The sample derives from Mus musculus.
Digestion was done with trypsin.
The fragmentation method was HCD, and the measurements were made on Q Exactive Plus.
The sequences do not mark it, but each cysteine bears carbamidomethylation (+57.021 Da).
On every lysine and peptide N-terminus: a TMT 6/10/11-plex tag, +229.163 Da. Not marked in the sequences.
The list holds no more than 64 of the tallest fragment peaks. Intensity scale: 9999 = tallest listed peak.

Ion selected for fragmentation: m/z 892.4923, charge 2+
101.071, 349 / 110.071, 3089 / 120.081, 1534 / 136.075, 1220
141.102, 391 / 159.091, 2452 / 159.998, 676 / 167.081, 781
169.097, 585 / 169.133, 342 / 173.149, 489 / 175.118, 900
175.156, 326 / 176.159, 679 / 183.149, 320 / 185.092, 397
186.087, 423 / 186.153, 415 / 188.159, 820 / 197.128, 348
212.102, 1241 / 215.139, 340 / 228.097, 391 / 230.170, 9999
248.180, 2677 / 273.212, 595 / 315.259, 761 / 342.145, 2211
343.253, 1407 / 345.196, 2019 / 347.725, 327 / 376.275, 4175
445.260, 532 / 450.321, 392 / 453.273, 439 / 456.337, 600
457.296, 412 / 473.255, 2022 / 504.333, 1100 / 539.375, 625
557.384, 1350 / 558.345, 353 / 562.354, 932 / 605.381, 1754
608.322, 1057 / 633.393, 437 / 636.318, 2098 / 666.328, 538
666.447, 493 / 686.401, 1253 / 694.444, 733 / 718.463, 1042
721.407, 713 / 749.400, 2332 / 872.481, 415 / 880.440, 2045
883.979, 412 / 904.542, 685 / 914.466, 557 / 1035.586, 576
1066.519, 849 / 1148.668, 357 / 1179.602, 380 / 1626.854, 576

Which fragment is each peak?
101.071 = imm Q, 136.075 = imm Y, 159.091 = imm W, 230.170 = cleaved tag, 345.196 = b1, 376.275 = y1, 445.260 = a2, 473.255 = b2, 504.333 = y2, 605.381 = y3, 608.322 = a3, 636.318 = b3, 718.463 = y4, 721.407 = a4, 749.400 = b4, 880.440 = b5, 883.979 = p-NH3 2+, 904.542 = y5, 1035.586 = y6, 1066.519 = b6, 1148.668 = y7, 1179.602 = b7

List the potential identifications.
DQYLMWLTQK 99%

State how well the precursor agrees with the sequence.
Error -2.5 ppm vs. calculated m/z 892.4945.

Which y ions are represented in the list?
y1, y2, y3, y4, y5, y6 and y7.

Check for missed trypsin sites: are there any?
No.

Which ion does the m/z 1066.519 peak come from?
The peak at m/z 1066.519 is assigned to b6, which represents the first 6 residues (DQYLMW), charge 1+.